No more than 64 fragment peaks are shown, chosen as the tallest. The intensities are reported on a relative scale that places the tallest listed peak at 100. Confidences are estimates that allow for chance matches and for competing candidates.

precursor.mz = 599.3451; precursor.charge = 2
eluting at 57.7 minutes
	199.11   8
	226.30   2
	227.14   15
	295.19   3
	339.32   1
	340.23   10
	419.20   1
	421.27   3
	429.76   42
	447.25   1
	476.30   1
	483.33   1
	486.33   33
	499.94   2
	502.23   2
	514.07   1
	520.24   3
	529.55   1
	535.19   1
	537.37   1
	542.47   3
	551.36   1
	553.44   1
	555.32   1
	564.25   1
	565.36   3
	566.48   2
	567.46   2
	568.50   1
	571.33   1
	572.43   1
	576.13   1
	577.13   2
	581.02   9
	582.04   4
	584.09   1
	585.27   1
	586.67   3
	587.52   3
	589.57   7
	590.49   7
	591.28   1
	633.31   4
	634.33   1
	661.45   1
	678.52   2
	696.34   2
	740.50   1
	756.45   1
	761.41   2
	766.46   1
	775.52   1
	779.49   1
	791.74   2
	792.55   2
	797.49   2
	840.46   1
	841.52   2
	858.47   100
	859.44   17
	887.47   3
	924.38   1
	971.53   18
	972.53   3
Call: LIIPQLTEDR
Confidence: secure
PTMs: none | Elemental formula: C53H92N14O17 | Error: -0.7 ppm | Neutral mass: 1196.676 Da
Assigned peaks:
	199.11   8 a2
	226.30   2 ?
	227.14   15 b2
	295.19   3 ?
	339.32   1 ?
	340.23   10 b3
	419.20   1 ?
	421.27   3 ?
	429.76   42 y7 2+
	447.25   1 ?
	476.30   1 ?
	483.33   1 ?
	486.33   33 y8 2+
	499.94   2 ?
	502.23   2 ?
	514.07   1 ?
	520.24   3 y4
	529.55   1 ?
	535.19   1 ?
	537.37   1 ?
	542.47   3 ?
	551.36   1 ?
	553.44   1 ?
	555.32   1 ?
	564.25   1 ?
	565.36   3 b5
	566.48   2 ?
	567.46   2 ?
	568.50   1 ?
	571.33   1 ?
	572.43   1 ?
	576.13   1 ?
	577.13   2 ?
	581.02   9 ?
	582.04   4 ?
	584.09   1 ?
	585.27   1 ?
	586.67   3 ?
	587.52   3 ?
	589.57   7 ?
	590.49   7 precursor-H2O 2+
	591.28   1 ?
	633.31   4 y5
	634.33   1 y5 iso1
	661.45   1 ?
	678.52   2 b6
	696.34   2 ?
	740.50   1 ?
	756.45   1 ?
	761.41   2 ?
	766.46   1 ?
	775.52   1 ?
	779.49   1 ?
	791.74   2 ?
	792.55   2 ?
	797.49   2 ?
	840.46   1 ?
	841.52   2 y7-NH3
	858.47   100 y7
	859.44   17 y7 iso1
	887.47   3 ?
	924.38   1 ?
	971.53   18 y8
	972.53   3 y8 iso1

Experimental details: Proteins were subjected to digestion with trypsin. Instrument: LTQ Orbitrap Velos; fragmentation: CID. Fragment tolerance: 0.5 m/z.